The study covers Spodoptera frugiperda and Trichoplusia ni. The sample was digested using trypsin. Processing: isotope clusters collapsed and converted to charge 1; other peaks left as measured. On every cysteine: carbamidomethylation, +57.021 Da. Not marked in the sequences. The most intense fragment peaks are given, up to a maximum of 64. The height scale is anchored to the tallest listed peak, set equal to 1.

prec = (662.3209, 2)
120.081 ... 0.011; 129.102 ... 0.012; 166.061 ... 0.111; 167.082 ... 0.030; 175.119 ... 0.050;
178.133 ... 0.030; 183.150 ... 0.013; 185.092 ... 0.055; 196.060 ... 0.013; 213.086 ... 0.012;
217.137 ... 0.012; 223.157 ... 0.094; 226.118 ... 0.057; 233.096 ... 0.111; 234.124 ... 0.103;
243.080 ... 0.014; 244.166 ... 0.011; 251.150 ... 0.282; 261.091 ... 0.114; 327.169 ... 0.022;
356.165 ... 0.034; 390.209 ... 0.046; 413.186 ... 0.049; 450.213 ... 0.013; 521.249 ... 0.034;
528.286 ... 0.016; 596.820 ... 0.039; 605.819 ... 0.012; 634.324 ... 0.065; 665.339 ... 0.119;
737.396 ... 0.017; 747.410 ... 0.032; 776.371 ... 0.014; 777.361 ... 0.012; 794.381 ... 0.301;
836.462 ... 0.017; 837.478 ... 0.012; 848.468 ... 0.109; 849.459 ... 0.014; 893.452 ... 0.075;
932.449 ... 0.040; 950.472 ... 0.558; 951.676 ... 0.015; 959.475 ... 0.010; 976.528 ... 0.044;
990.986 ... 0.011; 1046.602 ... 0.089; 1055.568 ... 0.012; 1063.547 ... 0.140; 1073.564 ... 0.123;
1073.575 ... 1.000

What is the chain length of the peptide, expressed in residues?
The peptide has 11 residues.

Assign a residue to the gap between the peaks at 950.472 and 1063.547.
Observed 113.075, residue mass 113.084, matched to leucine or isoleucine (L/I).

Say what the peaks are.
y1 = 175.119, y3 = 390.209, y5 = 665.339, y6 = 794.381, y7 = 893.452, y8 = 950.472, y9 = 1063.547, b2 = 261.091, y6-H2O = 776.371, y6-NH3 = 777.361, b2-H2O = 243.080, b3-H2O = 356.165, b4-H2O = 413.186, a2 = 233.096, immonium F = 120.081

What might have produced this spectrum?
  EMIGVEQFSQR, probability 0.99

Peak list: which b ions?
b2.

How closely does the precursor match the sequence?
The calculated m/z comes out at 662.3217, for an error of -1.2 ppm.